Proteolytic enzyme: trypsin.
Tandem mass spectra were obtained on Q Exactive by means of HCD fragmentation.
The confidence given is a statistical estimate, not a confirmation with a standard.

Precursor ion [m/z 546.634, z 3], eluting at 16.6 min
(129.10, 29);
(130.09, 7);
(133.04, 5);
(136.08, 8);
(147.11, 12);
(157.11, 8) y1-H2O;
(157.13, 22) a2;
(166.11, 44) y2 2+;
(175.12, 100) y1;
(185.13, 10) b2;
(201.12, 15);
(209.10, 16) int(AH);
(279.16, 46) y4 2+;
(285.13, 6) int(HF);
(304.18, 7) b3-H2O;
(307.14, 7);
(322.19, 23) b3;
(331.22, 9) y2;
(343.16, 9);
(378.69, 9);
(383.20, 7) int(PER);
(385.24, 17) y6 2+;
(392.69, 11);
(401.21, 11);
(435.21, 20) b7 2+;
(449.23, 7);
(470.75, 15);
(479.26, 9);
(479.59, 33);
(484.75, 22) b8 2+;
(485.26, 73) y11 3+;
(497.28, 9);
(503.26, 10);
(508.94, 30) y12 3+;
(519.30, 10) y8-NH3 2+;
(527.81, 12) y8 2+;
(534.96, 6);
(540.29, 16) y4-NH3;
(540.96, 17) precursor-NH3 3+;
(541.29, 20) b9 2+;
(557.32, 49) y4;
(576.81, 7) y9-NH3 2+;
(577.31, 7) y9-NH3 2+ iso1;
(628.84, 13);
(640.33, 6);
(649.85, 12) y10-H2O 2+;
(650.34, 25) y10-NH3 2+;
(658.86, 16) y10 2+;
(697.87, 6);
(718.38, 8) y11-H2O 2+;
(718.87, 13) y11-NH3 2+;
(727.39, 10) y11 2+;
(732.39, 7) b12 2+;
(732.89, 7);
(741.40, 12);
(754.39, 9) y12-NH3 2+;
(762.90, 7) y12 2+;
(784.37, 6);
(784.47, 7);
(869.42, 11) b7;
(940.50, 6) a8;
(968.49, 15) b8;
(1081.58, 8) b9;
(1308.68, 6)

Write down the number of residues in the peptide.
Number of residues: 13.

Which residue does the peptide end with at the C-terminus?
It is arginine (R).

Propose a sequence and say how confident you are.
* LAHFDREVIPERR, high